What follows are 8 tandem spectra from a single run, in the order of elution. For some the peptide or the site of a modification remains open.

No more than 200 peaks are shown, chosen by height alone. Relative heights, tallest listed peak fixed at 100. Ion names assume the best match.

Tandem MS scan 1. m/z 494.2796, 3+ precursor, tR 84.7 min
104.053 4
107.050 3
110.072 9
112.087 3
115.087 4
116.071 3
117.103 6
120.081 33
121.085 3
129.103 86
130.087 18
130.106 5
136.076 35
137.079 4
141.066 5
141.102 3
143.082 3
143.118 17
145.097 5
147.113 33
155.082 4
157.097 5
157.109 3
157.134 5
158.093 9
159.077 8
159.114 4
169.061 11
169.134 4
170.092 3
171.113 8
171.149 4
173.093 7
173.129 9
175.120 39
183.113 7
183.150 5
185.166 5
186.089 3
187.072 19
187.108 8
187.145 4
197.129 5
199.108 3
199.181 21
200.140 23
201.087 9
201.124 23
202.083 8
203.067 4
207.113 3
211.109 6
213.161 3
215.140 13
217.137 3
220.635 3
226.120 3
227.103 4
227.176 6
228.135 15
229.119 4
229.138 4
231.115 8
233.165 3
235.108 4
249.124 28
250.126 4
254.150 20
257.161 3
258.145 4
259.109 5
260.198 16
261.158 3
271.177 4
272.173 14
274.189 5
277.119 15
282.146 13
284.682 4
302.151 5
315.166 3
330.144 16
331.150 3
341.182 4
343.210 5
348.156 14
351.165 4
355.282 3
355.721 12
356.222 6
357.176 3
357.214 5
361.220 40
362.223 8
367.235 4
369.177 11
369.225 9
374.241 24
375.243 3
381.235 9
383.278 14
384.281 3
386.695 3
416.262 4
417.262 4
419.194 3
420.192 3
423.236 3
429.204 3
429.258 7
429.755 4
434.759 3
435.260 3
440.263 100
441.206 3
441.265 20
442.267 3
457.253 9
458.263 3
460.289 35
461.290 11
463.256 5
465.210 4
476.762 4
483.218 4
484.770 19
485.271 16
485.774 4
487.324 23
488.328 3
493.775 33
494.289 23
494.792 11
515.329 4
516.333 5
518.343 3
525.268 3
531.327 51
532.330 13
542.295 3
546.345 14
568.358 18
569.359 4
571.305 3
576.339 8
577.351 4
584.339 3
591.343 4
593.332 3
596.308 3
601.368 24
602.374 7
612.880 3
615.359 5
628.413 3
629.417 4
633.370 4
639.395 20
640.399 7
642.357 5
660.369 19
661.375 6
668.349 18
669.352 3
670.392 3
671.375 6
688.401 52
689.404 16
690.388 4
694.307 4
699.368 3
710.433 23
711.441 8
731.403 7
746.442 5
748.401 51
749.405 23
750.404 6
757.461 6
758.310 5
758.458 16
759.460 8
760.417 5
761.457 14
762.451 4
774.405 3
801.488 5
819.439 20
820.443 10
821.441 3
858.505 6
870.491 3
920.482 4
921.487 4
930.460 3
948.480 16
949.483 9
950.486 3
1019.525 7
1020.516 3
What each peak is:
112.087 imm(R-NH3)
136.076 imm(Y)
137.079 imm(Y) isotope
157.109 y1-H2O
158.093 y1-NH3
175.120 y1
257.161 y2-NH3
258.145 AVS internal
274.189 y2
343.210 y3-H2O
355.282 a3
357.214 AVSV internal
361.220 y3
362.223 y3 isotope
383.278 b3
384.281 b3 isotope
460.289 y4
461.290 y4 isotope
518.343 a4
531.327 y5
532.330 y5 isotope
546.345 b4
596.308 y11-H2O++
615.359 b5-H2O
633.370 b5
642.357 y6-H2O
660.369 y6
661.375 y6 isotope
731.403 y7
748.401 b6
749.405 b6 isotope
750.404 b6 2nd isotope
819.439 b7
820.443 b7 isotope
821.441 b7 2nd isotope
920.482 a8
921.487 a8 isotope
948.480 b8
949.483 b8 isotope
950.486 b8 2nd isotope
1019.525 b9
First choice: RLLYSDAEAVSVR with an M+2 precursor - 90%
Chemical formula: C64H107N19O21
Calculated monoisotopic mass: 1477.7889 Da
Backbone bonds with an ion: 10 of 12
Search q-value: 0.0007

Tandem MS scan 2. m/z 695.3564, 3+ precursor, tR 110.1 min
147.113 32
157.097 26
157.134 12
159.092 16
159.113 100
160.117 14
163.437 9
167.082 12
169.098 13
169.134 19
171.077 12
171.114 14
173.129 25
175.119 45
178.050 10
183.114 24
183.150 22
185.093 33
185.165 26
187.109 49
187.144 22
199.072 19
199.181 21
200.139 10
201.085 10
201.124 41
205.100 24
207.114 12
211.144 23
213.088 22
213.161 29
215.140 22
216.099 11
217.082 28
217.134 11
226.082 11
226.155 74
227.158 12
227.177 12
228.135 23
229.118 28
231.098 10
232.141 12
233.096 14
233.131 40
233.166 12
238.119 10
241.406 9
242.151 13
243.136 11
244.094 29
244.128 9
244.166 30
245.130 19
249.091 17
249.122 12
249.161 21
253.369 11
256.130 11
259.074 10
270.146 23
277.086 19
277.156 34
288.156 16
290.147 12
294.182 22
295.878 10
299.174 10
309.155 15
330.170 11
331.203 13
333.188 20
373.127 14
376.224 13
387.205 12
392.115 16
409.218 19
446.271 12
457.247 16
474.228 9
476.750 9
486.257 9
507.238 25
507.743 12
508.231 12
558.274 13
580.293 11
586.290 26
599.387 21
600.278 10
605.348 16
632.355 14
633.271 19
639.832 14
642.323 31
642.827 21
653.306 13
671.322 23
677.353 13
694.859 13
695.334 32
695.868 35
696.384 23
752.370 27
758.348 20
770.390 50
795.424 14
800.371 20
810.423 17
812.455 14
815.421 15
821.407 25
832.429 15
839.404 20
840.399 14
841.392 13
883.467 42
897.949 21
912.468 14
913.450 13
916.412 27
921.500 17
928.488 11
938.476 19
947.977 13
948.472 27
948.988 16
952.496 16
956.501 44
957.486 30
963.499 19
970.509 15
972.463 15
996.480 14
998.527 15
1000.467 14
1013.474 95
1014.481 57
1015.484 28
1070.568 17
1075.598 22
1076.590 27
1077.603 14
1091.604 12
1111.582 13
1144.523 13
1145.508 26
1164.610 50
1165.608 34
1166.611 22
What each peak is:
175.119 y1
183.150 a2
211.144 b2
409.218 y3
507.238 y9++
507.743 y9++ isotope
653.306 y5-H2O
671.322 y5
752.370 b7-H2O
758.348 y6
770.390 b7
839.404 b8-H2O
916.412 y8
928.488 a9
938.476 b9-H2O
956.501 b9
1013.474 y9
1014.481 y9 isotope
1015.484 y9 2nd isotope
First choice: IPPNYQGSVIPSASFDAYR with an M+2 precursor - 99%
Chemical formula: C95H140N24O29
Calculated monoisotopic mass: 2081.0218 Da
Backbone bonds with an ion: 9 of 18
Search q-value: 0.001

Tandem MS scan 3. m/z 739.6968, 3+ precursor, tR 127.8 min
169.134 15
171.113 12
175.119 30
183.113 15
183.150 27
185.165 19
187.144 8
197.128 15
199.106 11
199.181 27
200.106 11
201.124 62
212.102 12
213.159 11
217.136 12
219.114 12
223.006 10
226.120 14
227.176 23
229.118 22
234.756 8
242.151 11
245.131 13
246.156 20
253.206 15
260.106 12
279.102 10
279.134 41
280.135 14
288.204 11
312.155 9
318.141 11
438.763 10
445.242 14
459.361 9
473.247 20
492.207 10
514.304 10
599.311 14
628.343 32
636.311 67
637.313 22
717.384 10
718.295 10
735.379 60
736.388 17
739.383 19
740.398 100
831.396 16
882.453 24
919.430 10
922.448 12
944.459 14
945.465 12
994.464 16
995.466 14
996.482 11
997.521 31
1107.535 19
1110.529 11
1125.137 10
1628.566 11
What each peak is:
175.119 y1
199.181 a2
227.176 b2
445.242 b3
473.247 y4
636.311 y5
637.313 y5 isotope
735.379 y6
736.388 y6 isotope
831.396 b6
882.453 y7
944.459 b7
945.465 b7 isotope
996.482 y8
1107.535 b8
1110.529 y9
First choice: LLW(diox)EQELYNNFVYNSPR - 90%
Chemical formula: C102H145N25O31
Calculated monoisotopic mass: 2216.0538 Da
Backbone bonds with an ion: 11 of 16
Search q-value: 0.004

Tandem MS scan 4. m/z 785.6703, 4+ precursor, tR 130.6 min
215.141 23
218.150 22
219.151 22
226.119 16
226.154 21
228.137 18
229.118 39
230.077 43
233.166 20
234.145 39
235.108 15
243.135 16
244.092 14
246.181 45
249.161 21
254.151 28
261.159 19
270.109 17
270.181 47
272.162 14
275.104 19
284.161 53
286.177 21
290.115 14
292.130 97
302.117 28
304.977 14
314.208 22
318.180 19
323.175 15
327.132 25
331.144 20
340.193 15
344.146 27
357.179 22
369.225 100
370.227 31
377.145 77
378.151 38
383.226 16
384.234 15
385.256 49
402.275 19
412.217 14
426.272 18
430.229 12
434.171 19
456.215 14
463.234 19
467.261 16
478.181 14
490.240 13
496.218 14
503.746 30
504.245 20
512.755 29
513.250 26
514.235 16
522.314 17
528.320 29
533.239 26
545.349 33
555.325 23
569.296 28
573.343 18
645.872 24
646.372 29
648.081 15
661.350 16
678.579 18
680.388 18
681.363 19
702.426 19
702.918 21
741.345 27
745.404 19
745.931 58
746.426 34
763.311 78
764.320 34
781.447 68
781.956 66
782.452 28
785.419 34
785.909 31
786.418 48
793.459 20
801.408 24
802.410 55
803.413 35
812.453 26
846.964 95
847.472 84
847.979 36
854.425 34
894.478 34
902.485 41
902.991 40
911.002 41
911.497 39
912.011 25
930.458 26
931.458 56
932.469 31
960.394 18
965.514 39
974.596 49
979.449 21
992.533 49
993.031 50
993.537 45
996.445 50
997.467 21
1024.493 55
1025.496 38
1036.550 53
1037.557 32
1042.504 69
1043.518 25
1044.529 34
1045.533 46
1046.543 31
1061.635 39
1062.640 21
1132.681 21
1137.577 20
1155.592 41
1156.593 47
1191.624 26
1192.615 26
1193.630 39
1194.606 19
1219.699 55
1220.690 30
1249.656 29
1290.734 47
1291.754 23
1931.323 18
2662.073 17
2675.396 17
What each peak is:
229.118 b2
246.181 y2
254.151 ASL-H2O internal
272.162 ASL internal
290.115 MAS internal
331.144 QMA internal
344.146 b3
512.755 b10-H2O++
513.250 b10-NH3++
522.314 y9-H2O++
569.296 b5
645.872 y12++
646.372 y12++ isotope
702.426 y13++
741.345 b7
745.931 y14++
746.426 y14++ isotope
781.447 y15++
785.419 precursor++++
846.964 y16++
847.472 y16++ isotope
847.979 y16++ 2nd isotope
854.425 b8
902.485 y17-NH3++
902.991 y17-NH3++ isotope
911.002 y17++
911.497 y17++ isotope
974.596 y8
992.533 y18++
993.031 y18++ isotope
993.537 y18++ 2nd isotope
1024.493 b10-H2O
1025.496 b10-H2O isotope
1042.504 b10
1061.635 y9
1062.640 y9 isotope
1132.681 y10
1137.577 b11-H2O
1155.592 b11
1156.593 b11 isotope
1219.699 y11
1290.734 y12
First choice: IDDPKGDISTLYQMASLASASPYKLQVVK with an M+1 precursor - 99%
Chemical formula: C140H228N34O45S
Calculated monoisotopic mass: 3137.6319 Da
Backbone bonds with an ion: 18 of 28
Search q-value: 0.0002

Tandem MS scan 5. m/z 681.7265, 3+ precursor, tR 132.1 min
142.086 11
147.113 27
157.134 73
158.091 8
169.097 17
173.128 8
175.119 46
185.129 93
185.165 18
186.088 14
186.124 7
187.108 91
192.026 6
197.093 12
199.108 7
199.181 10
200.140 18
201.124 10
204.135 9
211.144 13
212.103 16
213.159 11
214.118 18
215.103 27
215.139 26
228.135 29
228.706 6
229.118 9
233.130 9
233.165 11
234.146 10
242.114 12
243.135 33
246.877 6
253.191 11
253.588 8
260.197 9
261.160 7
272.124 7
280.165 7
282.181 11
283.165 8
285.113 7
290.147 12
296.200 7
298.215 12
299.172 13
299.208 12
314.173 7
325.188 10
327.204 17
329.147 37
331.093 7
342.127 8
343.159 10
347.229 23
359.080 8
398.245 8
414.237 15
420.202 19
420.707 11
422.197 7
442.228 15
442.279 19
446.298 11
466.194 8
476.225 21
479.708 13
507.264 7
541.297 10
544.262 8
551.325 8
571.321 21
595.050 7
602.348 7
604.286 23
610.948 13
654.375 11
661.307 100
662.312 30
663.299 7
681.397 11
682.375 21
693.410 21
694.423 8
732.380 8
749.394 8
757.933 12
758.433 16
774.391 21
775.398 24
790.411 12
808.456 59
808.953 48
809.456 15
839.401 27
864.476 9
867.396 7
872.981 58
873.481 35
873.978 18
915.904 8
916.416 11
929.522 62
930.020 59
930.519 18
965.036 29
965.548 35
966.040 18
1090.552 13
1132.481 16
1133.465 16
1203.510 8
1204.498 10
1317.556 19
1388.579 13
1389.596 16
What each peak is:
147.113 y1
157.134 a2
185.129 b2
215.139 y4-NH3++
260.197 y2
298.215 b3
314.173 ALE internal
347.229 y3
446.298 y4
693.410 y12++
757.933 y13++
758.433 y13++ isotope
808.456 y14++
808.953 y14++ isotope
809.456 y14++ 2nd isotope
872.981 y15++
873.481 y15++ isotope
873.978 y15++ 2nd isotope
929.522 y16++
930.020 y16++ isotope
930.519 y16++ 2nd isotope
965.036 y17++
First choice: IALETELSNIRNELVSLK with an M+1 precursor - 99%
Chemical formula: C89H156N24O30
Calculated monoisotopic mass: 2041.1419 Da
Backbone bonds with an ion: 10 of 17
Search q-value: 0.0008

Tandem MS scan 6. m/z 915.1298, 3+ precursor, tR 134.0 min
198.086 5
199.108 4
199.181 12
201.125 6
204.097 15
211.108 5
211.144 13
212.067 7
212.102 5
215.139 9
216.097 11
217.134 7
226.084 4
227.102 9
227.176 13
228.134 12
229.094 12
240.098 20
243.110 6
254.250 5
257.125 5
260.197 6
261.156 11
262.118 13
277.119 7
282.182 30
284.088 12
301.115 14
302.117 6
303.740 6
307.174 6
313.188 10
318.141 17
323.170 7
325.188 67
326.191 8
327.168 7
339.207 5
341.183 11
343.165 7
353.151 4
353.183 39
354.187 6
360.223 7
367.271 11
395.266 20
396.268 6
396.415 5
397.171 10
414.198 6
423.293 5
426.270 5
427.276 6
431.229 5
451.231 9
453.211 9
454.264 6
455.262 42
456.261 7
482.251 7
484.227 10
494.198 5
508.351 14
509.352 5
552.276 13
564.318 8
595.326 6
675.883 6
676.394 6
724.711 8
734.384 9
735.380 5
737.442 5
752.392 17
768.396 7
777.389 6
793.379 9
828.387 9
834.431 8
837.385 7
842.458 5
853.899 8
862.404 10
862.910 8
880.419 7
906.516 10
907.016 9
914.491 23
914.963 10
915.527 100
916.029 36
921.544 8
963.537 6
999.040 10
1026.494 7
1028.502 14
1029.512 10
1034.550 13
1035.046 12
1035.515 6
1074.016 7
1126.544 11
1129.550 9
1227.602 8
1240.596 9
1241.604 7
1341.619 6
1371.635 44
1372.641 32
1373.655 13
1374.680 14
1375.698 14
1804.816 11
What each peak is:
201.125 b2
204.097 y2
301.115 y3-NH3
302.117 y3-NH3 isotope
318.141 y3
327.168 b6++
414.198 y4-NH3
431.229 y4
453.211 b4
552.276 b5
734.384 b7-H2O
752.392 b7
828.387 b15-H2O++
837.385 b15++
921.544 y9-NH3
1028.502 b9
1029.512 b9 isotope
1129.550 b10
1804.816 b16
First choice: LSDHVTVFETSQQNSMPALIIINNA with an M+1 precursor - 85%; alternatively LSDHVTVFETSQQN(deam)SMPALIIINNA - 5%
Deamidation and a 13C precursor both add about 1 Da.
Chemical formula: C119H192N32O40S
Calculated monoisotopic mass: 2741.3694 Da
Backbone bonds with an ion: 12 of 24
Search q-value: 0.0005

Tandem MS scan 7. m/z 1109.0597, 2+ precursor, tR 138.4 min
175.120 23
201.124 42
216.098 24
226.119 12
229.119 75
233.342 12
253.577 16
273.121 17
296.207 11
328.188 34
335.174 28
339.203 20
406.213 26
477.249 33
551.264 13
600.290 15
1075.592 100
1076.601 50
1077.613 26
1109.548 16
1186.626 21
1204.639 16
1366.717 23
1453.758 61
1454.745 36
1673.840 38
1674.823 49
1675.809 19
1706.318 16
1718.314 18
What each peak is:
201.124 a2
216.098 SQ internal
226.119 QP internal
229.119 b2
273.121 SQG internal
328.188 b3
335.174 y3
339.203 QPI internal
406.213 y4
477.249 y5
600.290 b6
1075.592 y10
1076.601 y10 isotope
1077.613 y10 2nd isotope
1186.626 y11-NH3
1366.717 y12
1453.758 y13
1673.840 y15
First choice: DLVSQGYSYQPIQFLAAGMK with an M+1 precursor - 99%
Chemical formula: C101H154N24O30S
Calculated monoisotopic mass: 2215.0983 Da
Backbone bonds with an ion: 10 of 19
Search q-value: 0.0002

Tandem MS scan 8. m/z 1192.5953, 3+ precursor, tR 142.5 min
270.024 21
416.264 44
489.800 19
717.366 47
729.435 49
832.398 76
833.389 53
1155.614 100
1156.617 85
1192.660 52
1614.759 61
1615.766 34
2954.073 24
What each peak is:
416.264 y3
717.366 y5
729.435 b7
832.398 y6
1155.614 y9
1156.617 y9 isotope
1614.759 y13
1615.766 y13 isotope
First choice: VGIIAFQPTVGADTSTSESVTDDQPLIDWDQIR with an M+1 precursor - 60%

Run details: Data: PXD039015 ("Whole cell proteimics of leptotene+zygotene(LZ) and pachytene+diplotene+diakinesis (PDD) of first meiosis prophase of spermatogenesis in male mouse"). Species of origin: Mus musculus. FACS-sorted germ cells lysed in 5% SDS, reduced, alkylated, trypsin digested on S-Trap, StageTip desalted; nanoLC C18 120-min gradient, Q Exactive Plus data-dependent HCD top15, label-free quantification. The digesting enzyme was trypsin. Instrument: Q Exactive Plus; fragmentation: HCD.